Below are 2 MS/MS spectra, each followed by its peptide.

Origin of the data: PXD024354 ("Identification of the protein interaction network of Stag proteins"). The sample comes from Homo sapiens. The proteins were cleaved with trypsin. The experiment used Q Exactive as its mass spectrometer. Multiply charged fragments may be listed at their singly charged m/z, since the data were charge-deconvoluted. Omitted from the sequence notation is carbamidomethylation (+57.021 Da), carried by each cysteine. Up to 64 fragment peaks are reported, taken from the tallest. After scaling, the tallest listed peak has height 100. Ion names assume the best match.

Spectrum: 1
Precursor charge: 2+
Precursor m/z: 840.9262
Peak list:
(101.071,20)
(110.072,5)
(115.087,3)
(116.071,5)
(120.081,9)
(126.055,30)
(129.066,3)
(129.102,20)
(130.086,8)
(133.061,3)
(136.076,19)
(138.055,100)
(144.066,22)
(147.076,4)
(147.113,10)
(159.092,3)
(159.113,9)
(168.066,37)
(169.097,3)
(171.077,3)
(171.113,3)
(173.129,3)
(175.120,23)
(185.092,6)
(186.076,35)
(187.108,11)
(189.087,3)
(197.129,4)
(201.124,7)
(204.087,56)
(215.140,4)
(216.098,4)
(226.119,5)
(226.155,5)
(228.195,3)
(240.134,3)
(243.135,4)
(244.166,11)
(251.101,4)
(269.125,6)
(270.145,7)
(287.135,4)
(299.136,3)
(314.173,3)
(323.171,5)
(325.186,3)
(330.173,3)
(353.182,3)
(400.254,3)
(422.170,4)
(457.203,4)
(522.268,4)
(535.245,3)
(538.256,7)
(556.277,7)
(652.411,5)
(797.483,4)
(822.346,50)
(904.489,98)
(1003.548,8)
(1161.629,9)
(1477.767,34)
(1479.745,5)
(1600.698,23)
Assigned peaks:
Imm-Q 101.071
Imm-F 120.081
HexNAc fragment oxonium 138.055
HexNAc fragment oxonium 144.066
HexNAc-2H2O oxonium 168.066
b2-H2O 171.077
int TV-CO 173.129
y1 175.120
HexNAc-H2O oxonium 186.076
b2 189.087
int VP 197.129
int TV 201.124
HexNAc oxonium 204.087
int SQ 216.098
int PTA 270.145
y2-NH3 287.135
b3-H2O 299.136
b5-H2O 457.203
y4 522.268
b6-H2O 556.277
y8 904.489
y11 1161.629
Y0 1477.767
Potential peptides: {"TSQGTVPTALAFER with O-linked sugar of composition HexNAc1 (+203.079 Da); the site is not settled": "90%"}

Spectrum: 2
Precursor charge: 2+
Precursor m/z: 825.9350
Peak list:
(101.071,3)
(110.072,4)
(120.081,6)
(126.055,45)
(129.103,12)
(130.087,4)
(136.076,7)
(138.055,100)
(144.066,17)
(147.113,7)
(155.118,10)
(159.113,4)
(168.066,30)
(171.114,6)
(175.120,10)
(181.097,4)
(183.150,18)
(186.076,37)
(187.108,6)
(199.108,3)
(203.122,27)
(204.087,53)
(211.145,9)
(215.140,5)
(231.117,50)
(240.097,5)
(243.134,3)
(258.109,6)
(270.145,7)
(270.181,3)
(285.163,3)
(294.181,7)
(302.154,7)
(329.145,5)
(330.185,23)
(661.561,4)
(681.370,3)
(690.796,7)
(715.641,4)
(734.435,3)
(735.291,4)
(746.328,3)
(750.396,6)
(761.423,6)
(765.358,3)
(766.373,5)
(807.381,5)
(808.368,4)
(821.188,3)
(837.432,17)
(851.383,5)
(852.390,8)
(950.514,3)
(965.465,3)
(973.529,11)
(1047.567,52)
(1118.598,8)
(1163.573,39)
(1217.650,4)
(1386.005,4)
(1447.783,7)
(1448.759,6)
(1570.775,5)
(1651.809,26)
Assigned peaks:
y1-H2O 129.103
y1-NH3 130.087
HexNAc fragment oxonium 138.055
HexNAc fragment oxonium 144.066
y1 147.113
int SV-CO 159.113
HexNAc-2H2O oxonium 168.066
int VA 171.114
int PI-CO 183.150
HexNAc-H2O oxonium 186.076
int SV 187.108
a2 203.122
HexNAc oxonium 204.087
int PI 211.145
b2 231.117
int MVA 302.154
b3 330.185
y8 750.396
y9 837.432
y10 950.514
y11 1047.567
y12 1118.598
Y0 1447.783
Potential peptides: {"VMVAPISGSVTTGTK and O-linked sugar of composition HexNAc1 (+203.079 Da), position not fixed by the fragments": "90%"}